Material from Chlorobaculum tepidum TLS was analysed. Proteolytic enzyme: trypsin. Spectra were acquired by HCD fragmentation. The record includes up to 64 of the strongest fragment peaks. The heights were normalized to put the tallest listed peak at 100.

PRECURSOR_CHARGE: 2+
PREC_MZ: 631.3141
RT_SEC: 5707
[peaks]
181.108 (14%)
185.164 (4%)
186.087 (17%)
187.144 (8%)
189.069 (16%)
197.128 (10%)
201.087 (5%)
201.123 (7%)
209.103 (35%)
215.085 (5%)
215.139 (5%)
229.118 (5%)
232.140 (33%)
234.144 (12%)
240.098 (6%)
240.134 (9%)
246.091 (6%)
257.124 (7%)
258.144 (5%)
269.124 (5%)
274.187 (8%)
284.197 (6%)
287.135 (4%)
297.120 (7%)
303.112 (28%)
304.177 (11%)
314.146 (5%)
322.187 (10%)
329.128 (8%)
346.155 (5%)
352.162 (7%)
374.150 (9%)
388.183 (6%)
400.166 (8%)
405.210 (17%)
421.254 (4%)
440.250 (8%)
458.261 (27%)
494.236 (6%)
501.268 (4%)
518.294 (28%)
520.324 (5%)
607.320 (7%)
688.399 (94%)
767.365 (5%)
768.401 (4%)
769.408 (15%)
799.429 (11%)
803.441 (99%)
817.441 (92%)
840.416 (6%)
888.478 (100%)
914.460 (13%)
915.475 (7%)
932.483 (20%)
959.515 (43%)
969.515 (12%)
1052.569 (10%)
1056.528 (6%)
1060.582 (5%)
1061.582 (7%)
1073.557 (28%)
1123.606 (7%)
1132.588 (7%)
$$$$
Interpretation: GMNAAEGILTER - firm
Modifications: none; Formula: C51H88N16O19S; Theoretical neutral mass: 1260.6132 Da; Precursor mass error: +0.3 ppm; Explained intensity: 54%; Bond coverage: 7 of 11; Protein: Pyruvate, phosphate dikinase (ppd, Q8KBV0); Location: 464-475; Protein's organism: Chlorobaculum tepidum; Measured neutral mass: 1260.614 Da; Residues whose order the peaks leave open: G1-M2, G7-I8, T10-R12
Annotation:
- 405.210: y(3)
- 518.294: y(4)
- 688.399: y(6)
- 817.441: y(7)
- 888.478: y(8)
- 959.515: y(9)
- 1073.557: y(10)
- 189.069: b(2)
- 303.112: b(3)
- 374.150: b(4)
- 287.135: y(2)-NH3
- 388.183: y(3)-NH3
- 501.268: y(4)-NH3
- 799.429: y(7)-H2O
- 1056.528: y(10)-NH3
- 346.155: a(4)
- 186.087: int(NA)
- 187.144: int(LT-CO)
- 197.128: int(LT-H2O)
- 201.087: int(AE)
- 215.139: int(LT)
- 246.091: int(MN)
- 257.124: int(NAA)
- 284.197: int(GIL)